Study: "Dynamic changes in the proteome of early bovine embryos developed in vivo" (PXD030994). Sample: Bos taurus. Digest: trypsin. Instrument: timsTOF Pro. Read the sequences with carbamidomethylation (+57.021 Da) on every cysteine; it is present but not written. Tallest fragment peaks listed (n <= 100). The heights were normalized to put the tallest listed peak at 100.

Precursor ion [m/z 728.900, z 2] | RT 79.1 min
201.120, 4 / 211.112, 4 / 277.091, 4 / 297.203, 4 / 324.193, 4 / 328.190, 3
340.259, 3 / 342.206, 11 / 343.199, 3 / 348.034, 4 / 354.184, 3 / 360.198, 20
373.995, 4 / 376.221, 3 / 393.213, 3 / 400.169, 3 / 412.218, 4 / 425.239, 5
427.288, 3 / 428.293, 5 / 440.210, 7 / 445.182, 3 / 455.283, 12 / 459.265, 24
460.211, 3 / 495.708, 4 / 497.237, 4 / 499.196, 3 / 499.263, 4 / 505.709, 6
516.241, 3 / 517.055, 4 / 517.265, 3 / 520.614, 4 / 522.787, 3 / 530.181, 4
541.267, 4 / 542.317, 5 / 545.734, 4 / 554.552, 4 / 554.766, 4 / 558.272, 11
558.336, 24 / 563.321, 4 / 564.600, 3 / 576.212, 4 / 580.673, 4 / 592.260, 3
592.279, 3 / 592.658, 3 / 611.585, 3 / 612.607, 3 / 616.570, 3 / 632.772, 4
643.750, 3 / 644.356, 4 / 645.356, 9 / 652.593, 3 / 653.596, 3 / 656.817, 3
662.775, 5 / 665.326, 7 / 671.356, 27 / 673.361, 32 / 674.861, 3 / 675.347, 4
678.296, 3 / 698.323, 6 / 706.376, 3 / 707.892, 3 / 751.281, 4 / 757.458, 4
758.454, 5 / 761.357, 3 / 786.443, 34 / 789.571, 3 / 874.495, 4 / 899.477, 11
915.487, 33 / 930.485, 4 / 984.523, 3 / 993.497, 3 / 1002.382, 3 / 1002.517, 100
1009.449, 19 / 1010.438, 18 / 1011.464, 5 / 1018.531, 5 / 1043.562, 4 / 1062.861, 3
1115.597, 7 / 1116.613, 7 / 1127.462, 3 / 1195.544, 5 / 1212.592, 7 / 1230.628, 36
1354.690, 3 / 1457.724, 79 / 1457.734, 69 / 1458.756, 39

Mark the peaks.
1002.517 (y10) | 1230.628 (y12) | 786.443 (y8) | 915.487 (y9) | 673.361 (y7) | 671.356 (b6) | 558.336 (y6) | 459.265 (y5) | 360.198 (y4) | 455.283 (b4) | 342.206 (b3) | 899.477 (b8) | 1115.597 (y11) | 542.317 (b5) | 324.193 (b3-H2O) | 427.288 (a4)

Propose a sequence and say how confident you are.
LLDISELDVVGAGR
How sure: 0.99
Other possibilities: none close